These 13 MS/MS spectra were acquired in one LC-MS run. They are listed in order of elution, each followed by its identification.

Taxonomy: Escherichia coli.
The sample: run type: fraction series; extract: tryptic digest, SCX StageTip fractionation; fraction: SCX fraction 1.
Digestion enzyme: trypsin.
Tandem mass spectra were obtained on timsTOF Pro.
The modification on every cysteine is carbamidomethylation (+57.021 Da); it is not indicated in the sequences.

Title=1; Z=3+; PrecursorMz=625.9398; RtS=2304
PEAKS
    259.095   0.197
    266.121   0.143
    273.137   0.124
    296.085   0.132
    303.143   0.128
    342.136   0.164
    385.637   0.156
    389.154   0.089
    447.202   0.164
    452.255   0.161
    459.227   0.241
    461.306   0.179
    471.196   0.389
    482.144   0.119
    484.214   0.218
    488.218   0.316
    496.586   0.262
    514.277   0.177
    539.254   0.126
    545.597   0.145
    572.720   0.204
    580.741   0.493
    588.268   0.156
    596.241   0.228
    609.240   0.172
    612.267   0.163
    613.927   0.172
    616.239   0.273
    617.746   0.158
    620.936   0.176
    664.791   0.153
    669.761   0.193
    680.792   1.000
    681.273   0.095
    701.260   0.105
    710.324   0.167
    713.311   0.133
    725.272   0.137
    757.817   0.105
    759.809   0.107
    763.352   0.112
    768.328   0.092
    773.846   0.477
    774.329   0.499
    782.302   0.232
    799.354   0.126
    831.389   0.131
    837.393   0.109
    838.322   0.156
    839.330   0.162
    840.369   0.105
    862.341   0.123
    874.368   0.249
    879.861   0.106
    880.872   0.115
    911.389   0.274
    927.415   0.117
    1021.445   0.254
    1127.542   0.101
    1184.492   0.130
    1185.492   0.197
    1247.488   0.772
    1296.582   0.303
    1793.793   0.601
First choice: QSNWLSGQHGEEGGSM[Oxidation]R, probability 0.90
Ions assigned: y13++ 680.792, y12 1247.488, y8-CH4SO 774.329, y11++ 580.741, y14++ 773.846, y13-CH4SO 1296.582, y9-CH4SO 911.389, b9-NH3 1021.445, y16++ 874.368, y5-CH4SO 459.227, b5-NH3 612.267, y8 iso1 839.330, y6-CH4SO 588.268, y8 838.322, b10-H2O++ 539.254

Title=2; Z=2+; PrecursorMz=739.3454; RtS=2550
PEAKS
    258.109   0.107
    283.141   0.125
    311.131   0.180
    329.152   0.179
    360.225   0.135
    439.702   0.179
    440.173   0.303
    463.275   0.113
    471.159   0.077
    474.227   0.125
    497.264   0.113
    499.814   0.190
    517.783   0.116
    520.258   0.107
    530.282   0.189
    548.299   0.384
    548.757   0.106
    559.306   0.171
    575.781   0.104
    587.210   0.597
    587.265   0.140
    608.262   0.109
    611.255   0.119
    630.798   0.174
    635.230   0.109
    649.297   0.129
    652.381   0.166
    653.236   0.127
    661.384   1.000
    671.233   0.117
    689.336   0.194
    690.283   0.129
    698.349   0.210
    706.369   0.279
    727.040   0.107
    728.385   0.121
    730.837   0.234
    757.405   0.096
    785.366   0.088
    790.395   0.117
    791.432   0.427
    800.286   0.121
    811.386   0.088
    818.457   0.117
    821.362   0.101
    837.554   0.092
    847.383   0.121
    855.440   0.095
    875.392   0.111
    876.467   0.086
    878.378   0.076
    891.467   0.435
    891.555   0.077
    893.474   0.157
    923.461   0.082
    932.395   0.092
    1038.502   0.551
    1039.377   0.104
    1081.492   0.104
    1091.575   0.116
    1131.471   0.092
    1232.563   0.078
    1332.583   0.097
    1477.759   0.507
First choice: [Gln->pyro-Glu]-QAGAEM[Oxidation]TELSTNVK, probability 0.90
Ions assigned: y6 661.384, b6 587.210, y9 1038.502, y8 891.467, y5 548.299, b5 440.173, y5-H2O 530.282, b4 311.131, y3 360.225, b7-NH3 671.233

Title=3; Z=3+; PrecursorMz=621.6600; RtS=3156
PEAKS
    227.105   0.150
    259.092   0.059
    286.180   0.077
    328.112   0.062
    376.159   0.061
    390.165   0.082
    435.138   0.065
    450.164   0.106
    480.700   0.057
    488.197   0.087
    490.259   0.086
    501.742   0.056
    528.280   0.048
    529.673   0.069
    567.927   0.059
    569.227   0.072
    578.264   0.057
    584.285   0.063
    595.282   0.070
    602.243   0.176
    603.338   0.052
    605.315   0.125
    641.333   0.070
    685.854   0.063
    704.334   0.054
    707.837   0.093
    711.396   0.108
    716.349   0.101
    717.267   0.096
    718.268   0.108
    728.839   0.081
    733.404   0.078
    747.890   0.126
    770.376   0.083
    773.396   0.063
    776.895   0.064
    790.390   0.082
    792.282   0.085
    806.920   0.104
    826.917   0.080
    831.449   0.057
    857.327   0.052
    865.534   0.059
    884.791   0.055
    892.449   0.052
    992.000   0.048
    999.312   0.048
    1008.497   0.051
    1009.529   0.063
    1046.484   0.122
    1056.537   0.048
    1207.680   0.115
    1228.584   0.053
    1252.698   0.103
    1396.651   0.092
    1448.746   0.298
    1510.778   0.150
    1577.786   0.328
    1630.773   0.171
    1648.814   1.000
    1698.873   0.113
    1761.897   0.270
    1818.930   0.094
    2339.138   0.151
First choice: TLAEGQRVEFEITNGAK, probability 0.90
Ions assigned: y15 1648.814, y14 1577.786, y13 1448.746, y16 1761.897, b16-H2O 1698.873, y5 490.259, b3 286.180, y6 603.338, y9 1008.497

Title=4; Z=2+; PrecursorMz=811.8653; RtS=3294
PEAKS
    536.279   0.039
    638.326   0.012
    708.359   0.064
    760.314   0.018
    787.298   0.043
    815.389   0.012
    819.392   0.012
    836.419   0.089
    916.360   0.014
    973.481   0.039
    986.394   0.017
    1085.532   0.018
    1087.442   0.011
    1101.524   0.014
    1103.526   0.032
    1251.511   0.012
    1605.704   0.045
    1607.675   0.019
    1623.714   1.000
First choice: [Gln->pyro-Glu]-QFFDEHQATYPTR, probability 0.90
Ions assigned: y7 836.419, y6 708.359, b6 787.298, y4 536.279, y8 973.481, b8 986.394, y7-NH3 819.392, b9 1087.442

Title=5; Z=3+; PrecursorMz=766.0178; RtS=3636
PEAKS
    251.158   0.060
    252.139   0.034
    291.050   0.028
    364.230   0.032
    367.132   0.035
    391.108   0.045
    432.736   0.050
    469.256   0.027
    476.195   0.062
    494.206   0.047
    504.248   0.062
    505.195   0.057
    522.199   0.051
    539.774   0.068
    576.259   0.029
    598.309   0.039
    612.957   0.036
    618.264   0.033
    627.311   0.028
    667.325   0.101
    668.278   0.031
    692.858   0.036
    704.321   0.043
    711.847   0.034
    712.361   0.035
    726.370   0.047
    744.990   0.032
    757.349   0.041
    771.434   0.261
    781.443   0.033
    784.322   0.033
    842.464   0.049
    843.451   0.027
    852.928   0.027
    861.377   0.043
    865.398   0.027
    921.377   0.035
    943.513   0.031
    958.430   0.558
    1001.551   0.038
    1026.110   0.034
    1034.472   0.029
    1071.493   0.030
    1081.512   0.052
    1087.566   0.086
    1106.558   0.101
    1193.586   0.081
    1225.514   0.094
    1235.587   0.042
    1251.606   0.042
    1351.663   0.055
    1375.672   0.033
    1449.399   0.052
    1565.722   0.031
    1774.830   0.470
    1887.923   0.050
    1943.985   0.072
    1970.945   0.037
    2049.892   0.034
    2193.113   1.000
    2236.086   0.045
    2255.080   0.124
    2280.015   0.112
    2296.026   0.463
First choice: CM[Oxidation]TIPSDQLYLPGHDYVDR, probability 0.90
Ions assigned: y8 958.430, y15 1774.830, prec 2296.026, b10 1225.514, b4 522.199, y16 1887.923, a4 494.206, b3-H2O 391.108, y7 861.377, int PSDQLY 704.321, y17-H2O 1970.945, b14-CH4SO 1565.722

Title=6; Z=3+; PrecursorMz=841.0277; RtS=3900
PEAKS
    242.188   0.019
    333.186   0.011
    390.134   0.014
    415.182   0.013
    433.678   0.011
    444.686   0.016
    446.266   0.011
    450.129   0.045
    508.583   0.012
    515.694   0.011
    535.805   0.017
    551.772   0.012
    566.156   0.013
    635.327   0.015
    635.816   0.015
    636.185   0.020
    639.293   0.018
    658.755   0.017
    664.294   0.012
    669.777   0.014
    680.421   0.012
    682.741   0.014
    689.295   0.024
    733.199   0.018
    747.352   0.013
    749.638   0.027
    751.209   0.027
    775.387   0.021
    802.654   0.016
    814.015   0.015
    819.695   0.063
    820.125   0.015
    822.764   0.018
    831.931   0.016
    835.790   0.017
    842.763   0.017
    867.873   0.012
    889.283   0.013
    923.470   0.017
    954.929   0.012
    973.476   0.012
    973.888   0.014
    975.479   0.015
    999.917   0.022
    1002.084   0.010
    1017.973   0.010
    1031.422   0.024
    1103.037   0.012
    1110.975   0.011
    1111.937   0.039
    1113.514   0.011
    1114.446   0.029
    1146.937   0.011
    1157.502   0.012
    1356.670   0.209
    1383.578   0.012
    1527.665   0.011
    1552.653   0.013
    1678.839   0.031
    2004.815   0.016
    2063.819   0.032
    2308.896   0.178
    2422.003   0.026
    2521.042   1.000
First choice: VLSCGNGGSHCDAM[Oxidation]HFAEELTGR, probability 0.90
Ions assigned: prec 2521.042, y21 2308.896, y22 2422.003, y19++ 1031.422, y7 775.387, y11++ 639.293, y18 2004.815, b18++ 973.888, y13 1552.653, y4 446.266, y3 333.186

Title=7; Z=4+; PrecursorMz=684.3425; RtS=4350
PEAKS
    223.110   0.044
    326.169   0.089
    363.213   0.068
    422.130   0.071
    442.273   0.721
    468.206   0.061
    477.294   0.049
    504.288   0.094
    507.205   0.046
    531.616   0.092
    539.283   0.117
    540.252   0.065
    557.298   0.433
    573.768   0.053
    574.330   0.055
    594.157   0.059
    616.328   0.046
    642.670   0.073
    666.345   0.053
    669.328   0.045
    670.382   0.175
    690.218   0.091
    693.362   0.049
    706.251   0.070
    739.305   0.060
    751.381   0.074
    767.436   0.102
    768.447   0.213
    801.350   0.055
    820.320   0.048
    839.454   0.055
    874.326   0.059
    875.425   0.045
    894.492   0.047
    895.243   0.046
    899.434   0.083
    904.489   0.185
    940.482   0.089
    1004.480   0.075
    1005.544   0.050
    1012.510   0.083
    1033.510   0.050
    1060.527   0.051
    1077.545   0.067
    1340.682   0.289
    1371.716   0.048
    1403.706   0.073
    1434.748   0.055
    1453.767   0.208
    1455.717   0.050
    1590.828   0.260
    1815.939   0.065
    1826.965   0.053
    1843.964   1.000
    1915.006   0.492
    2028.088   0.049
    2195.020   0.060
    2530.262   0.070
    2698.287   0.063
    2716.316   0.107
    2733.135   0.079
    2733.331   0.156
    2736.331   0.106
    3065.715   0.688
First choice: IGDNCM[Oxidation]LAPGVHIYTATHPIDPVAR, probability 0.99
Ions assigned: y17 1843.964, y4 442.273, y18 1915.006, y5 557.298, y12 1340.682, y14 1590.828, y13 1453.767, y8 904.489, y6 670.382, y5-H2O 539.283, y7 767.436, int PGVHI 504.288, b6-NH3 690.218, int PID 326.169, y9 1005.544, y19 2028.088, b7 820.320

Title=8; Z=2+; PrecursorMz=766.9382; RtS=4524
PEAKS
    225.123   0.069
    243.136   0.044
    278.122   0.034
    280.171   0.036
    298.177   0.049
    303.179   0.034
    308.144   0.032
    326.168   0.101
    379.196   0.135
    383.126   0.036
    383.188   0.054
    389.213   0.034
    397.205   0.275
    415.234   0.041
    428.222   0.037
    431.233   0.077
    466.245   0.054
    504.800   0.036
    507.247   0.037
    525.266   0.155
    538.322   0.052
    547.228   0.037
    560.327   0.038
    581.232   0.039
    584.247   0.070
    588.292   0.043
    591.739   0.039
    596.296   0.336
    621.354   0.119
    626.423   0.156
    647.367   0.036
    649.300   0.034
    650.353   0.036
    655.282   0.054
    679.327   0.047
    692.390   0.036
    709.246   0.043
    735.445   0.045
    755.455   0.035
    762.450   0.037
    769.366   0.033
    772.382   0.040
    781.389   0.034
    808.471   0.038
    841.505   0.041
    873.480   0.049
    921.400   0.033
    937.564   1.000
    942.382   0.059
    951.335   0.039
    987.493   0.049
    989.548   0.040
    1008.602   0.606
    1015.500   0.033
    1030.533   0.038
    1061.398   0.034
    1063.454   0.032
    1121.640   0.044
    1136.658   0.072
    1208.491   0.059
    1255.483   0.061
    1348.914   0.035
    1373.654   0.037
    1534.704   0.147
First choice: [Gln->pyro-Glu]-QLTAQAPVDPIVLGK, probability 0.90
Ions assigned: y9 937.564, y10 1008.602, b6 596.296, b4 397.205, y6 626.423, b5 525.266, b4-H2O 379.196, int PVDPIV 621.354, b3 326.168, y11 1136.658, b2 225.123, int APVD 383.188, b10-NH3 987.493, a3 298.177, y11-NH3++ 560.327, b5-H2O 507.247, y10++ 504.800

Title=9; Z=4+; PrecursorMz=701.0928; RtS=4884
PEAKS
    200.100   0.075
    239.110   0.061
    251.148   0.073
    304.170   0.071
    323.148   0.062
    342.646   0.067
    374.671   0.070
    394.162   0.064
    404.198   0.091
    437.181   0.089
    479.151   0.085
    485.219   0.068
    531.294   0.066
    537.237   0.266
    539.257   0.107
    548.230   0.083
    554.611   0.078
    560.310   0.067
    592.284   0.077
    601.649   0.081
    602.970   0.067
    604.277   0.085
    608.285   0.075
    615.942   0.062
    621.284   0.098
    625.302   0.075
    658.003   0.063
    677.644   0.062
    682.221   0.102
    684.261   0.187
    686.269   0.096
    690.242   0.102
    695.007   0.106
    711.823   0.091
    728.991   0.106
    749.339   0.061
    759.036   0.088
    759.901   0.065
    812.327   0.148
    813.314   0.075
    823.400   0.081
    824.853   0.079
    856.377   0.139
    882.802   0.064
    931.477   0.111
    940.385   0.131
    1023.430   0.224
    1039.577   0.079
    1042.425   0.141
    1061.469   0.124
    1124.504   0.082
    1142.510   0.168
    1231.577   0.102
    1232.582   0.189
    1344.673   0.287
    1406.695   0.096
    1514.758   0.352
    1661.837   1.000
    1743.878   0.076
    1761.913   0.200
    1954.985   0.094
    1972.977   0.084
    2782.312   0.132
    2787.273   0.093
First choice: IHNGDM[Oxidation]QQTVFGILGINEEEQREK, probability 0.90
Ions assigned: y14 1661.837, y13 1514.758, y11 1344.673, b5 537.237, b9-H2O 1023.430, b7 812.327, b8 940.385, y8 1061.469, y16++ 931.477, y10 1231.577, b4-H2O 404.198, y17-NH3 1972.977, y14+++ 554.611, y15-NH3 1743.878, b2 251.148, y4 560.310

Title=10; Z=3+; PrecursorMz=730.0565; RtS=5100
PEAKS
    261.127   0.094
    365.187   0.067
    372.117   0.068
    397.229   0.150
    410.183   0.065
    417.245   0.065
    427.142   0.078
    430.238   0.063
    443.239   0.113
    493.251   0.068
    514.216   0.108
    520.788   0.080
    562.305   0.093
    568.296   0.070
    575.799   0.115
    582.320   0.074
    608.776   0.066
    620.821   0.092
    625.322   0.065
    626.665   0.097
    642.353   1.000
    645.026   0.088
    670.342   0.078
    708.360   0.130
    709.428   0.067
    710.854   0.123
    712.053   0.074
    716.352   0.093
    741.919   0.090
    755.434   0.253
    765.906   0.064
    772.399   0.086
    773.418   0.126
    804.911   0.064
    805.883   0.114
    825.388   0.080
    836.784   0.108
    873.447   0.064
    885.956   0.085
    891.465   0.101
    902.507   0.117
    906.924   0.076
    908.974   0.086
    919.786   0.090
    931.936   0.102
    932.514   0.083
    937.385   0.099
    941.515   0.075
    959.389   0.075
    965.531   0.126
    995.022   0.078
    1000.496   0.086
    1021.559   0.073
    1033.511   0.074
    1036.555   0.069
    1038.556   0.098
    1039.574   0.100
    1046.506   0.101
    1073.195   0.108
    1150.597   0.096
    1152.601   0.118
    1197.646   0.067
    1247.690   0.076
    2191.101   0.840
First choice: M[Oxidation]IIGNIHNLQPWLPQELR, probability 0.90
Ions assigned: y5 642.353, y6 755.434, b12-H2O++ 708.360, b10++ 575.799, y8 1038.556, b10 1150.597, b2 261.127, y7 941.515, int HNLQ 493.251, y3 417.245, y5-NH3 625.322, y12++ 765.906

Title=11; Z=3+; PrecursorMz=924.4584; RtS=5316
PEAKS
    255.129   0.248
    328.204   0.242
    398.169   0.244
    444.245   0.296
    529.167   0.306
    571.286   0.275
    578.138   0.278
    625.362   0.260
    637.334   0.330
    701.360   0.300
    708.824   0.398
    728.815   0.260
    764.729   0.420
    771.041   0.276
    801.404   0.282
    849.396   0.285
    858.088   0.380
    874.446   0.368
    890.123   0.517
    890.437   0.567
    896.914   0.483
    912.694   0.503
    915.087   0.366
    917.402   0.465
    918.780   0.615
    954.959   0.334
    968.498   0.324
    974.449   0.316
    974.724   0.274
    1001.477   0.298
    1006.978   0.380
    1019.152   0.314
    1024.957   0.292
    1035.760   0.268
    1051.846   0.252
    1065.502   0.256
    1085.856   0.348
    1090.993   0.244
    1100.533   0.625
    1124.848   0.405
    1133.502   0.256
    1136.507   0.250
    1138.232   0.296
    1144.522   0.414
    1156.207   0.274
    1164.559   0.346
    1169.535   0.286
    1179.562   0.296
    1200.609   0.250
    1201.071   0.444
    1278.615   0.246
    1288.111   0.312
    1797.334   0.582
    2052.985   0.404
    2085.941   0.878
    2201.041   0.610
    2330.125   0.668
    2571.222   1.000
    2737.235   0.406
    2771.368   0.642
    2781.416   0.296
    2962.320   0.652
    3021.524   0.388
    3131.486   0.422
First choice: TVATAQFFITGAFPGCDIPVHHQEK, probability 0.90
Ions assigned: y23 2571.222, y19++ 1100.533, prec-NH3+++ 918.780, y16++ 896.914, y18 2052.985, y12++ 708.824, y7 874.446, y20++ 1164.559, b7-H2O 701.360, b5 444.245, b8-NH3 849.396

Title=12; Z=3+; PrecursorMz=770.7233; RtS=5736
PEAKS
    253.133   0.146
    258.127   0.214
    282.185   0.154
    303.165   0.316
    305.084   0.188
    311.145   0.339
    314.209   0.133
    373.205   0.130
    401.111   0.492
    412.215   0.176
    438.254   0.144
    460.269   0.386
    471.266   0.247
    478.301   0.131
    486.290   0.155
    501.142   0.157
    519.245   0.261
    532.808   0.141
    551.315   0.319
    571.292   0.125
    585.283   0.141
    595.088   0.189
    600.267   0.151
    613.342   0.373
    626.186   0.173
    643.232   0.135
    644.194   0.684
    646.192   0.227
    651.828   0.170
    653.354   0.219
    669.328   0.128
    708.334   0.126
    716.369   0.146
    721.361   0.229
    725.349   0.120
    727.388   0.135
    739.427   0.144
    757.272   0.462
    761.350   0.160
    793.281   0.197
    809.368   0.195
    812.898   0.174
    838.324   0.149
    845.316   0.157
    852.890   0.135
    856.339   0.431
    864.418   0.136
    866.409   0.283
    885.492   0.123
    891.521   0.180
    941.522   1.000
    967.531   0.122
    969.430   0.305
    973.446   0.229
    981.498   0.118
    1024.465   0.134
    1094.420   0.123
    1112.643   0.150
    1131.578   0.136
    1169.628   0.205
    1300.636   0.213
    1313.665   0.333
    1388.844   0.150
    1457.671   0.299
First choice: [Gln->pyro-Glu]-QCEAGDLVITADIPLAAEAIEK, probability 0.90
Ions assigned: y9 941.522, b6 644.194, b3 401.111, b7 757.272, b8 856.339, y4 460.269, b9 969.430, y9++ 471.266, y11 1169.628, b6-H2O 626.186, b8-H2O 838.324

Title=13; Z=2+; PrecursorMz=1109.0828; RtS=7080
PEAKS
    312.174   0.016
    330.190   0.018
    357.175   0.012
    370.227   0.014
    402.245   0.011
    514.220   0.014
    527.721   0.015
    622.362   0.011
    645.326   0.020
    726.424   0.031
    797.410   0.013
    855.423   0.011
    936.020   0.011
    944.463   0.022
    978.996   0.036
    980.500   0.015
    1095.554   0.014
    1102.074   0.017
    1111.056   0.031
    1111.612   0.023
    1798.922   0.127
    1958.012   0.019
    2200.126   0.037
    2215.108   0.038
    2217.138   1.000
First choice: FLSAPEAVEYGLVDSILTHR, probability 0.90
Ions assigned: prec 2217.138, y16 1798.922, y18++ 978.996, y6 726.424, b9 944.463, b6 645.326, y2 312.174, b8-H2O 797.410, y5-NH3 622.362